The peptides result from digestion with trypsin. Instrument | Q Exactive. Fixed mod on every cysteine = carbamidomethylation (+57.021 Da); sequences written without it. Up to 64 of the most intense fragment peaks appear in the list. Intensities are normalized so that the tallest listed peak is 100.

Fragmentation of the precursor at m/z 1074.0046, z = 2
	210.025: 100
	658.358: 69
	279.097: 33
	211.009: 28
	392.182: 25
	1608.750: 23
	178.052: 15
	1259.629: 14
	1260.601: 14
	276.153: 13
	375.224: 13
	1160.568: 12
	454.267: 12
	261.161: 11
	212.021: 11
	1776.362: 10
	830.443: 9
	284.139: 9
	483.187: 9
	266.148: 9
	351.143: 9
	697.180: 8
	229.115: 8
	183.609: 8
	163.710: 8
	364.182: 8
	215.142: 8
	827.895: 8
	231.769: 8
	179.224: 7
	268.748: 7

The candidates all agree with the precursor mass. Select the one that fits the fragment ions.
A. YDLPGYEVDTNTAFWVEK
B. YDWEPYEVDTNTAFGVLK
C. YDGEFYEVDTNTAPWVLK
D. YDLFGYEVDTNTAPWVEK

D, that is, YDLFGYEVDTNTAPWVEK. Match counts for b and y ions: 4 for A, 1 for B, 1 for C and 9 for D.

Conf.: 99%
Labelled peaks:
261.161 → internal-LF
276.153 → y2
279.097 → b2
284.139 → internal-PW
375.224 → y3
392.182 → b3
658.358 → y5
830.443 → y7
1160.568 → y10
1259.629 → y11
1608.750 → y14